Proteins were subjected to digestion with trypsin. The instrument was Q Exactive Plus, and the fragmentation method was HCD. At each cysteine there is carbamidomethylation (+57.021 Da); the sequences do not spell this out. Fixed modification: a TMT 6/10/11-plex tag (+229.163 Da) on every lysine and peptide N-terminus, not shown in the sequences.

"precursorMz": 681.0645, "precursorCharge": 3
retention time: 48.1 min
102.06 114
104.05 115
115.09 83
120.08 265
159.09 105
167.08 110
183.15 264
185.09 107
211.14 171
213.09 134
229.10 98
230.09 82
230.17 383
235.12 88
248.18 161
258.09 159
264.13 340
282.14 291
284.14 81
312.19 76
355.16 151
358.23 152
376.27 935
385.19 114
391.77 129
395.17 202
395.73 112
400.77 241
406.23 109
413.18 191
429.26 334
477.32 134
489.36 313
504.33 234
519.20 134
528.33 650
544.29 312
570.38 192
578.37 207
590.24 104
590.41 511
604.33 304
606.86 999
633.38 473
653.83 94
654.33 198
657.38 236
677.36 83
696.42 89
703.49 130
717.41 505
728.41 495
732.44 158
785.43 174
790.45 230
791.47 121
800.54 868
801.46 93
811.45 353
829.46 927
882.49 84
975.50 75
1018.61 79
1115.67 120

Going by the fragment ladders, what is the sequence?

Given a precursor m/z of 681.0645 and a charge of 3+, the neutral mass equals 2040.172 Da.

From a start of water plus a proton (19.018), the y ions read from the C-terminal end:
y1 376.27: +357.25 = K(+229.16)
y2 489.36: +113.09 = L/I
y3 590.41: +101.05 = T
y4 703.49: +113.08 = L/I
y5 800.54: +97.05 = P
y7 1018.61: +218.07 = a gap (could be A + M(+15.99), or M + S, in either order)
y8 1115.67: +97.06 = P
How far from the last y ion to MH+? 925.51 = unidentified residues

The b ions, taken from the N-terminus, build up from a proton (1.007):
b1 358.23: +357.22 = Q with the terminal +229.16
b2 429.26: +71.03 = A
b3 544.29: +115.03 = D
b4 657.38: +113.09 = L/I
b5 728.41: +71.03 = A
b6 829.46: +101.05 = T

Between the cleavages of b 829.46 and y 1115.67, by the precursor mass: 97.06 = P

Sequence with mass gaps: QADLATPP(218.07 Da)PLTLK. Read L as L or I.

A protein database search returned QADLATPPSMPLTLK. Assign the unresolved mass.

SM weighs 218.073, for the gap of 218.07.
The whole peptide comes to 2040.169 Da, against 2040.172 measured.

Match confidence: near certain
Peak assignments: Imm-M (104.05) | internal PS-H2O (167.08) | internal PL-CO (183.15) | internal PS (185.09) | internal PL (211.14) | internal MP (229.10) | tag ion (230.17) | internal PPS-H2O (264.13) | internal PPS (282.14) | internal PLT (312.19) | b(1) (358.23) | y(1) (376.27) | y(5)-H2O^2 (391.77) | y(5)^2 (400.77) | internal PPSM (413.18) | b(2) (429.26) | y(2) (489.36) | b(3) (544.29) | y(3) (590.41) | y(9)^2 (606.86) | b(4) (657.38) | y(4) (703.49) | b(5) (728.41) | y(5) (800.54) | a(6) (801.46) | b(6)-H2O (811.45) | b(6) (829.46) | y(7) (1018.61) | y(8) (1115.67)
Apparently also in the isolation window: QAVPAGEAANDLETPMISPWSTNPDTTK [z=5] - y(2) (477.32) | b(3) (528.33) | y(3) (578.37) | b(5) (696.42) | y(5) (790.45) | b(7) (882.49)